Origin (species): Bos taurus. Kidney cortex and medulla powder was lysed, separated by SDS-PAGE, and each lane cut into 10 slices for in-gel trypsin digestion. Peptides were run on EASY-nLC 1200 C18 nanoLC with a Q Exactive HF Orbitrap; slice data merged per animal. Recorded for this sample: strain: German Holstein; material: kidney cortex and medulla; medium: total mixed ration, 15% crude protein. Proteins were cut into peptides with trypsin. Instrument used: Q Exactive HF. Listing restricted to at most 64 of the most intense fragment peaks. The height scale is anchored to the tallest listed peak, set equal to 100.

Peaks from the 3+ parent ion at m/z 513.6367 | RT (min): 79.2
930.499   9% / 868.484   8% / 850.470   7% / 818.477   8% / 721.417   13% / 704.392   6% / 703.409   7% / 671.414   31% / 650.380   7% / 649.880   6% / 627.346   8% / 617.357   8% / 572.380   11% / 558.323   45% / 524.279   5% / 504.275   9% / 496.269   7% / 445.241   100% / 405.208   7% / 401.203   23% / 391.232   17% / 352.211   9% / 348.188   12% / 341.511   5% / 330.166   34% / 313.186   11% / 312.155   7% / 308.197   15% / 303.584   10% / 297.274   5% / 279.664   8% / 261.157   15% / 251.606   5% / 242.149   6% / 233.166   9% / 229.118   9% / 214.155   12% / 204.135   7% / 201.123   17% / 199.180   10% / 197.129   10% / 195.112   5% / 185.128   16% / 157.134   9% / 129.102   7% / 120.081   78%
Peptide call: QLPPLTAFILPSGGK (0.99)
Formula: C73H119N17O19; Theoretical neutral mass: 1537.8868 Da; Precursor error: +0.9 ppm; Matched intensity: 60%; Cleavages seen: 9 of 14; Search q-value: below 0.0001; Precursor neutral mass: 1537.888 Da
Peak assignments:
930.499   9% "unknown" / 868.484   8% "b(8)" / 850.470   7% "b(8)-H2O" / 818.477   8% "y(8)" / 721.417   13% "b(7)" / 704.392   6% "b(7)-NH3" / 703.409   7% "b(7)-H2O" / 671.414   31% "y(7)" / 650.380   7% "b(6)" / 649.880   6% "unknown" / 627.346   8% "int PPLTAF" / 617.357   8% "unknown" / 572.380   11% "unknown" / 558.323   45% "y(6)" / 524.279   5% "unknown" / 504.275   9% "unknown" / 496.269   7% "unknown" / 445.241   100% "y(5)" / 405.208   7% "unknown" / 401.203   23% "unknown" / 391.232   17% "unknown" / 352.211   9% "unknown" / 348.188   12% "y(4)" / 341.511   5% "unknown" / 330.166   34% "unknown" / 313.186   11% "unknown" / 312.155   7% "unknown" / 308.197   15% "int LPP" / 303.584   10% "unknown" / 297.274   5% "unknown" / 279.664   8% "y(6)^2" / 261.157   15% "y(3)" / 251.606   5% "unknown" / 242.149   6% "b(2)" / 233.166   9% "unknown" / 229.118   9% "unknown" / 214.155   12% "a(2)" / 204.135   7% "y(2)" / 201.123   17% "unknown" / 199.180   10% "unknown" / 197.129   10% "unknown" / 195.112   5% "int PP" / 185.128   16% "unknown" / 157.134   9% "unknown" / 129.102   7% "y(1)-H2O" / 120.081   78% "immonium F"